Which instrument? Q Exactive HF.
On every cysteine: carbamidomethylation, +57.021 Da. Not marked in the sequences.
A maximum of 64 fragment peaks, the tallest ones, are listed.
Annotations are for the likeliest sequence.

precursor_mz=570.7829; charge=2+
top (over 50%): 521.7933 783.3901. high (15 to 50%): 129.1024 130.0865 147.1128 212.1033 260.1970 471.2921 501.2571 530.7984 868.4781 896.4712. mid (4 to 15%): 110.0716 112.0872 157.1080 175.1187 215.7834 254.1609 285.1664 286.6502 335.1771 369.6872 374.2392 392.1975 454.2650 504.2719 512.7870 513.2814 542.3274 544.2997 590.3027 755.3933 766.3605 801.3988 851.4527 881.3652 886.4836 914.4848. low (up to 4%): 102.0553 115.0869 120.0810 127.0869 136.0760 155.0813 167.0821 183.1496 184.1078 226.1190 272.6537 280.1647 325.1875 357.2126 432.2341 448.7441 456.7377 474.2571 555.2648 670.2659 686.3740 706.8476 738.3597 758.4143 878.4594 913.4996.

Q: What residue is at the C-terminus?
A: It is lysine (K).

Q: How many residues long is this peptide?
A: 9 amino acid residues.

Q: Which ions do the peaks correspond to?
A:
  129.10 y1-H2O
  130.09 y1-NH3
  147.11 y1
  357.21 b3
  448.74 b8-H3PO4(2+)
  521.79 precursor-H3PO4(2+)
  686.37 y6-H3PO4
  766.36 y6-H2O
  801.40 y7-H3PO4
  881.37 y7-H2O
  896.47 b8-H3PO4
  914.48 y8-H3PO4

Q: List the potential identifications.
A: KIDLDLDT(ph)K (90%)

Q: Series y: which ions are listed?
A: y1.

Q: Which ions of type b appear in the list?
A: b3.

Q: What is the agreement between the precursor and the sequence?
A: With a calculated m/z of 570.7810, the error comes to +3.3 ppm.